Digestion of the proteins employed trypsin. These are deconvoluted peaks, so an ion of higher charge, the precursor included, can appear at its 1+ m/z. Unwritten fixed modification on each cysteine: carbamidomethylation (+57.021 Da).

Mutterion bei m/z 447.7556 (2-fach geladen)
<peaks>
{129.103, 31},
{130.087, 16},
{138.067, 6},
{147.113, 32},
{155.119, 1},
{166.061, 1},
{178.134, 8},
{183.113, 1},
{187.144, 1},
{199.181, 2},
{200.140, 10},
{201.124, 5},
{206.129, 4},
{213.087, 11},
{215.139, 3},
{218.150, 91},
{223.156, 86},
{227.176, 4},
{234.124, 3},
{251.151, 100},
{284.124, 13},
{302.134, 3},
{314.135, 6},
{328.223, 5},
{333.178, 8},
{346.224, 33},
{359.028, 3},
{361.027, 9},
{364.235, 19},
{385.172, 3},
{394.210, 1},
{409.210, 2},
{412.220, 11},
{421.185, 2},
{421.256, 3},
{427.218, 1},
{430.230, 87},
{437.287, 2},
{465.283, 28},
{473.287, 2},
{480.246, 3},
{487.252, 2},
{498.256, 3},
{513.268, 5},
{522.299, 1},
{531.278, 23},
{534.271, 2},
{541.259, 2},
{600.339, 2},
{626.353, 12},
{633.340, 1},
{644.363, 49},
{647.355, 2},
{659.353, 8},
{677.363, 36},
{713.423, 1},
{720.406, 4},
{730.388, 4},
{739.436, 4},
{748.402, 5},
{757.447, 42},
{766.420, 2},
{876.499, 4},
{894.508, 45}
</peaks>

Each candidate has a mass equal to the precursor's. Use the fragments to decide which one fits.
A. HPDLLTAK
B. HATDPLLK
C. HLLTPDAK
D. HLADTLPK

Answer: C
Counting the matched b and y ions gives 5 for A, 3 for B, 12 for C and 5 for D.

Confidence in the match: 99%
Ion assignments: 129.103 y1-H2O, 130.087 y1-NH3, 147.113 y1, 187.144 int. LT-CO, 199.181 int. LL-CO, 200.140 y2-H2O, 201.124 y2-NH3, 213.087 int. PD, 215.139 int. LT, 218.150 y2, 223.156 a2, 227.176 int. LL, 251.151 b2, 284.124 int. PDA, 314.135 int. TPD, 328.223 int. LLT, 333.178 y3, 346.224 b3-H2O, 364.235 b3, 385.172 int. TPDA, 412.220 y4-H2O, 427.218 int. LTPD, 430.230 y4, 437.287 a4, 465.283 b4, 513.268 y5-H2O, 531.278 y5, 626.353 y6-H2O, 644.363 y6, 659.353 b6-H2O, 677.363 b6, 720.406 a7, 730.388 b7-H2O, 739.436 y7-H2O, 748.402 b7, 757.447 y7, 894.508 precursor